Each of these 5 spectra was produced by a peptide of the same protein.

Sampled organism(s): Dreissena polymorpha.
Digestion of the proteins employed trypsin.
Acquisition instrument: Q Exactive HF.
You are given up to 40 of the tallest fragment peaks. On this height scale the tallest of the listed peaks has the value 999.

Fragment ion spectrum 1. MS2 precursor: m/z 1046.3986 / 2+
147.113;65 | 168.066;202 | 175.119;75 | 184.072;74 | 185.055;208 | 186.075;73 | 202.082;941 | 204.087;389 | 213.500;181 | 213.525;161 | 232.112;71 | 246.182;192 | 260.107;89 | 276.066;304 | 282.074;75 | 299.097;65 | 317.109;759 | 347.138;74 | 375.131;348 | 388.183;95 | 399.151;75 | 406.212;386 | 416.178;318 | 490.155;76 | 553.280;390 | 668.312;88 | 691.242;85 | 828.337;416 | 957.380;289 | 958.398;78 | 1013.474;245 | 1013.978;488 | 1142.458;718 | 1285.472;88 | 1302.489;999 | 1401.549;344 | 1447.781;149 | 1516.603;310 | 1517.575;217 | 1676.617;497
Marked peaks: 147.11 [y1 +K], 246.18 [y2 +V], 406.21 [y3 +C(+57.02)], 553.28 [y4 +F], 668.31 [y5 +D], 828.34 [y6 +C(+57.02)], 957.38 [y7 +E], 1142.46 [y9 +GQ], 1302.49 [y10 +C(+57.02)], 1401.55 [y11 +V], 1676.62 [y13 +C(+57.02)D], 202.08 [b2 +NS], 317.11 [b3 +D], 416.18 [b4 +V], 691.24 [b6 +C(+57.02)D], 1285.47 [y10-NH3], 184.07 [b2-H2O], 185.06 [b2-NH3], 299.10 [b3-H2O], 399.15 [b4-NH3], 388.18 [a4], 232.11 [int. VC(+57.02)-CO], 260.11 [int. VC(+57.02)], 276.07 [int. C(+57.02)D], 375.13 [int. DVC(+57.02)]
Call: NSDVC(+57.02)DVC(+57.02)GQEC(+57.02)DFC(+57.02)VK (secure, 99%)

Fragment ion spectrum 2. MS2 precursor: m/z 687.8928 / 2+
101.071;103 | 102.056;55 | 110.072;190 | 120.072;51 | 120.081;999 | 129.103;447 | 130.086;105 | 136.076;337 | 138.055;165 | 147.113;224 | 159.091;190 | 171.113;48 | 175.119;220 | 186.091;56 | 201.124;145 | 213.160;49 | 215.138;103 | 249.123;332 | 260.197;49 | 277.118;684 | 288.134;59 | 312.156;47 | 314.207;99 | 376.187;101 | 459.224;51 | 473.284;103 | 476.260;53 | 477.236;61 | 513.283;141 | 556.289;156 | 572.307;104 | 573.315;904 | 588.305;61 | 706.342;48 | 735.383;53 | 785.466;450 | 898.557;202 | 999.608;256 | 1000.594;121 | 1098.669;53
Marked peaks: 175.12 [y1 +R], 476.26 [y4 +PFG], 573.32 [y5 +P], 785.47 [y7 +VL], 898.56 [y8 +L], 999.61 [y9 +T], 1098.67 [y10 +V], 277.12 [b2 +FE], 376.19 [b3 +V], 477.24 [b4 +T], 556.29 [y5-NH3], 459.22 [b4-H2O], 572.31 [b5-H2O], 249.12 [a2], 201.12 [int. VT], 213.16 [int. LV], 215.14 [int. TL], 314.21 [int. VTL], 102.06 [Imm-E], 120.08 [Imm-F]
Call: FEVTLVLPPFGR (secure, 99%)

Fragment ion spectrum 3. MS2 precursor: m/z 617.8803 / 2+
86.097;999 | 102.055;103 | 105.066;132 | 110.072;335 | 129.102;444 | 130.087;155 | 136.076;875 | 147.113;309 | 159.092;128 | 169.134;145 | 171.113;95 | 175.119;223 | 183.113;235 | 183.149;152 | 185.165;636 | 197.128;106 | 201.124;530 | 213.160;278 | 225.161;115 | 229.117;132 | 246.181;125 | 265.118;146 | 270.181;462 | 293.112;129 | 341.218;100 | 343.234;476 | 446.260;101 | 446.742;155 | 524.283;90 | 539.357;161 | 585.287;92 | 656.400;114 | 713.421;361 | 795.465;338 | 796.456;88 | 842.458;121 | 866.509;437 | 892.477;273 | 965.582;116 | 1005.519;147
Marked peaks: 147.11 [y1 +K], 246.18 [y2 +V], 343.23 [y3 +P], 539.36 [y5 +PV], 795.47 [y8 +GAQ], 866.51 [y9 +A], 965.58 [y10 +V], 270.18 [b3 +VGL], 130.09 [y1-NH3], 129.10 [a2], 341.22 [int. GLVA], 86.10 [Imm-L/I]
Call: VGLVAGAQPVPVK (secure, 99%)

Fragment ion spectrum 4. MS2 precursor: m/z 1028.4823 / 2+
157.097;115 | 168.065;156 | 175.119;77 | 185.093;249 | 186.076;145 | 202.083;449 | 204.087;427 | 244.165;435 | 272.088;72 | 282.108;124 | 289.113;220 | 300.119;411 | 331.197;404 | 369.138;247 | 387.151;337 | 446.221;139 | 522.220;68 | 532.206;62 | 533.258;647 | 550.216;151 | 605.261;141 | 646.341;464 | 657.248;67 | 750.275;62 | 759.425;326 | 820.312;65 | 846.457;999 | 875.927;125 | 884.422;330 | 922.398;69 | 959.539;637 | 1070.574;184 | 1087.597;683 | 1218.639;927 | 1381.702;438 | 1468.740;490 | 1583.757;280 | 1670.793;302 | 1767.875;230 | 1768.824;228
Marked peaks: 244.17 [y2 +PK], 331.20 [y3 +S], 446.22 [y4 +D], 533.26 [y5 +S], 646.34 [y6 +L], 759.43 [y7 +L], 846.46 [y8 +S], 959.54 [y9 +L], 1087.60 [y10 +Q], 1218.64 [y11 +M], 1381.70 [y12 +Y], 1468.74 [y13 +S], 1583.76 [y14 +D], 1670.79 [y15 +S], 884.42 [y16^2 +P], 202.08 [b2 +SN], 289.11 [b3 +S], 1070.57 [y10-NH3], 272.09 [b3-NH3], 369.14 [b4-NH3], 657.25 [b7-H2O], 820.31 [b8-H2O], 157.10 [int. SP-CO], 185.09 [int. SP], 282.11 [int. PSD-H2O], 300.12 [int. PSD], 387.15 [int. SPSD], 550.22 [int. PSDSY]
Call: SNSPSDSYMQLSLLSDSPK (secure, 99%)

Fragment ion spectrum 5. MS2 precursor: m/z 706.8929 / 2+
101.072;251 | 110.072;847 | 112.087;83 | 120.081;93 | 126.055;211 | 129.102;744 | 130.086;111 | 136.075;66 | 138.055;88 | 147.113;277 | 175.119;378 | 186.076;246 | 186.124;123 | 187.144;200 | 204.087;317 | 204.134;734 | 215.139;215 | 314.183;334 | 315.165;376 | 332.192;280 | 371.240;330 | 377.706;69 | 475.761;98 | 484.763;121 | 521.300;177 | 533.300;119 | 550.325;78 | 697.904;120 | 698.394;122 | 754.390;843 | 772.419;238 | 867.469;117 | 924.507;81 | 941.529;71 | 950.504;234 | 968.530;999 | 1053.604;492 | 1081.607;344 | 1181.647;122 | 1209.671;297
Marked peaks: 147.11 [y1 +K], 204.13 [y2 +G], 332.19 [y3 +Q], 215.14 [b2 +TI], 371.24 [b3 +R], 754.39 [b7], 867.47 [b8 +L], 968.53 [b9 +T], 484.76 [b9^2], 1081.61 [b10 +I], 1209.67 [b11 +Q], 129.10 [y1-H2O], 130.09 [y1-NH3], 186.12 [y2-H2O], 314.18 [y3-H2O], 315.17 [y3-NH3], 1181.65 [y11-NH3], 950.50 [b9-H2O], 475.76 [b9-H2O^2], 187.14 [a2], 1053.60 [a10], 697.90 [p-H2O^2], 698.39 [p-NH3^2], 101.07 [Imm-Q], 112.09 [Imm-R-NH3]
Call: TIRPGNDLTIQGK (probable, 90%)

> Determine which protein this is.
CD109 antigen (DPMN_116580, A0A9D4QU28).